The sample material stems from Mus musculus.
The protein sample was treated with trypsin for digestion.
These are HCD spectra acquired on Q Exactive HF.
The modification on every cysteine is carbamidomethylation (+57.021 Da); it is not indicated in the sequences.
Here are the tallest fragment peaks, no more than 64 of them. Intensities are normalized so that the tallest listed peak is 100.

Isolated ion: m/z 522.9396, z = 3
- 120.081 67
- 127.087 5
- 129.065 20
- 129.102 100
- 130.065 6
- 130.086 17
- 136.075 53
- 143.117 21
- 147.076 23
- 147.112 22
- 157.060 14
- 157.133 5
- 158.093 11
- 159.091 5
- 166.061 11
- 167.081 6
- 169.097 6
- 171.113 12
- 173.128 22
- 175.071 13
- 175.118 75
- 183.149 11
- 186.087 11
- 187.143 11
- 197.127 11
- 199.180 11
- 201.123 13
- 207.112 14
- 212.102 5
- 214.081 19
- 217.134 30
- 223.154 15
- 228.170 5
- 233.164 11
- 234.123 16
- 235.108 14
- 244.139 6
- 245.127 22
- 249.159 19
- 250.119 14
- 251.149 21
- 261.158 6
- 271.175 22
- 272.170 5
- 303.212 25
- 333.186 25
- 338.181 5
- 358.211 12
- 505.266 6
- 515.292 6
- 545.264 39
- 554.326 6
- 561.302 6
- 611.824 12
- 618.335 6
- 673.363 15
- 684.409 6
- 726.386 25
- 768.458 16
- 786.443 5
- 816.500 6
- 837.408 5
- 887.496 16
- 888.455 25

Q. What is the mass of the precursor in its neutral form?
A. 1565.797 Da, obtained as 3 × (m/z − 1.00728).

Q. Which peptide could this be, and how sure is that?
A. SSGLTSFTLKPDGTR (0.99)

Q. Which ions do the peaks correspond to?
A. {"imm F": 120.081, "a2": 147.076, "b2-18": 157.060, "y1-17": 158.093, "b2": 175.071, "y1": 175.118, "b3-18": 214.081, "y3": 333.186, "y5": 545.264, "y10^2+": 561.302, "y11^2+": 611.824, "y6": 673.363, "y7": 786.443, "y8": 887.496}

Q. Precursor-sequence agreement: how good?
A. That is an error of -5.1 ppm, since the calculated m/z is 522.9423.

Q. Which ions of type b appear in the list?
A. b2.

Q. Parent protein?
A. Sal-like protein 4 (Sall4, Q8BX22), residues 308 to 322.